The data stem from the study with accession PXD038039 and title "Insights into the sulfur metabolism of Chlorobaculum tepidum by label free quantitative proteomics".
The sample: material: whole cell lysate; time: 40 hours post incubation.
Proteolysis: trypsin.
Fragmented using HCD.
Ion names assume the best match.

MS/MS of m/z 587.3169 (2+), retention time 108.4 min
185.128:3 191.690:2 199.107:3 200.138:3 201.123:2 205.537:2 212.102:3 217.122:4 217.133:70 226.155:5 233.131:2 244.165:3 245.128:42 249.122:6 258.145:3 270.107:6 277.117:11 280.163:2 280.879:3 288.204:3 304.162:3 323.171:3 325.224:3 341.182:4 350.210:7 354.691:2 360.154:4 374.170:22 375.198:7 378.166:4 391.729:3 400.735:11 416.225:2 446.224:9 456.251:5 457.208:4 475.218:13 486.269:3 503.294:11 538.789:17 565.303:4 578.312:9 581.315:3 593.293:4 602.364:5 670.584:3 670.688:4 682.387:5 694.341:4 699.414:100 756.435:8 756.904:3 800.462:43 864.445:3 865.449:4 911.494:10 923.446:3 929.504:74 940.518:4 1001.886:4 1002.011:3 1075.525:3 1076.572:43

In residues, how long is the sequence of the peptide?
Length: 10 residues.

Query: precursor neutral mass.
The calculation (m/z − 1.00728) × 2 returns 1172.619 Da.

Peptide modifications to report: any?
No, none.

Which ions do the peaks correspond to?
304.16 [y2+] | 375.20 [y3+] | 503.29 [y4+] | 602.36 [y5+] | 699.41 [y6+] | 350.21 [y6++] | 800.46 [y7+] | 400.74 [y7++] | 929.50 [y8+] | 1076.57 [y9+] | 538.79 [y9++] | 245.13 [b2+] | 374.17 [b3+] | 475.22 [b4+] | 486.27 [y4-NH3+] | 682.39 [y6-NH3+] | 391.73 [y7-H2O++] | 911.49 [y8-H2O+] | 456.25 [y8-H2O++] | 457.21 [b4-H2O+] | 217.13 [a2+] | 578.31 [precursor-H2O++] | 199.11 [internal TP] | 200.14 [internal KA] | 249.12 [internal FE-CO] | 277.12 [internal FE] | 325.22 [internal PVK] | 360.15 [internal FET-H2O] | 378.17 [internal FET]

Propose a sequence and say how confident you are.
PFETPVKAER - near certain, 99%

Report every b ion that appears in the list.
b2, b3 and b4.

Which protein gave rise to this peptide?
CRISPR-associated protein, CT1975 family (CT1975, Q8KB23), residues 280 to 289.

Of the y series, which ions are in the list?
y2, y3, y4, y5, y6, y7, y8 and y9.

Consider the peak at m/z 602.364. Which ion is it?
Ion: y5+. m/z: 602.364. Corresponds to the last 5 residues (VKAER), charge 1+.